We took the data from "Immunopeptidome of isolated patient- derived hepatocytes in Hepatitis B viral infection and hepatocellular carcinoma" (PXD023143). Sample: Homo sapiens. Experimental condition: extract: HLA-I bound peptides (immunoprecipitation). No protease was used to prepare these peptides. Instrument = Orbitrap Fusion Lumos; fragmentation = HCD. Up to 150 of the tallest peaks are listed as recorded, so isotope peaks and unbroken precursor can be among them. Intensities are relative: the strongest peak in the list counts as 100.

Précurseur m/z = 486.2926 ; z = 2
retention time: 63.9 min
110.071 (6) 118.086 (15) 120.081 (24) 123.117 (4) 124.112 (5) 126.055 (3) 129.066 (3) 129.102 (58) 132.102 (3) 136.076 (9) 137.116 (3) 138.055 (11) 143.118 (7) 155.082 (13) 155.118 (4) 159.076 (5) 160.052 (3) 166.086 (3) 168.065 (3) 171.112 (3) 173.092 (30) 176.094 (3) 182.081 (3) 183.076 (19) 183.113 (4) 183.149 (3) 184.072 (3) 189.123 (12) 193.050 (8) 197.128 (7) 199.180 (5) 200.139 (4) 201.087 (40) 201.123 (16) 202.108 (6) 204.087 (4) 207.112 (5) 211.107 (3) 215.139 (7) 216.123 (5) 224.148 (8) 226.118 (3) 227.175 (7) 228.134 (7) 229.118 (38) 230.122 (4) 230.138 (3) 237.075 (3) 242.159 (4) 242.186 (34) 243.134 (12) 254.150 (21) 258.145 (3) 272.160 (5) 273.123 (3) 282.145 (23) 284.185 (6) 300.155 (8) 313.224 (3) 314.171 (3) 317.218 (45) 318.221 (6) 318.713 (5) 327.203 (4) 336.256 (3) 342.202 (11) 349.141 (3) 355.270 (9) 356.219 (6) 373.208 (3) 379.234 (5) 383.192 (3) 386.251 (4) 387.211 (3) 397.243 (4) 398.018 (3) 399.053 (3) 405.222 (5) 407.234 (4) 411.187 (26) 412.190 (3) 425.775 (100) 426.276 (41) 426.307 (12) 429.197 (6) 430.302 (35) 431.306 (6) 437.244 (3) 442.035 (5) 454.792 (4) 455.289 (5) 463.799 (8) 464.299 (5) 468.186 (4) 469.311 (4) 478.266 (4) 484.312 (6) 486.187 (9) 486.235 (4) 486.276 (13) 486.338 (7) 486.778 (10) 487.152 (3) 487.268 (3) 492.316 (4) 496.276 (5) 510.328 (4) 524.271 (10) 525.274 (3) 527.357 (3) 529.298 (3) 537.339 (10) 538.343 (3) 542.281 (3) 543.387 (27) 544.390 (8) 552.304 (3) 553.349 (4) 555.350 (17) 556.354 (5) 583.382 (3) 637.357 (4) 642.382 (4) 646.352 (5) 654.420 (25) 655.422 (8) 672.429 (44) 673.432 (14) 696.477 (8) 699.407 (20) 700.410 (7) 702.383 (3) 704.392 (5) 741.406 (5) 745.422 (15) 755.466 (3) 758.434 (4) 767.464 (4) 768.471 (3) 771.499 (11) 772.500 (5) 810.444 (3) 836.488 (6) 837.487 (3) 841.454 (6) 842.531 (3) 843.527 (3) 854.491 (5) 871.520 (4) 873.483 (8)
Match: EAVEILKAV
Confidence in the match: 0.99
Other candidates: -
Monoisotopic mass: 970.5699 Da
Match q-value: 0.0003
Species: Homo sapiens
Neutral mass: 970.571 Da
Peaks accounted for:
y1: 118.086
y2: 189.123
y3: 317.218
y4: 430.302
y5: 543.387
y6: 672.429
y7: 771.499
y7^2: 386.251
y8: 842.531
b2: 201.087
b3: 300.155
b4: 429.197
b5: 542.281
b8: 854.491
y2-H2O: 171.112
y6-H2O: 654.420
b2-H2O: 183.076
b3-H2O: 282.145
b4-H2O: 411.187
b5-H2O: 524.271
b6-H2O: 637.357
b8-H2O: 836.488
a2: 173.092
a3: 272.160
LKA internal: 313.224
VEI internal: 342.202
ILK internal: 355.270
EIL internal: 356.219
ILKA internal: 426.307
VEIL internal: 455.289
EILK internal: 484.312
y3+i: 318.221
b4-H2O+i: 412.190
y4+i: 431.306
b5-H2O+i: 525.274
y5+i: 544.390
y6-H2O+i: 655.422
y6+i: 673.432
y7+i: 772.500
b8-H2O+i: 837.487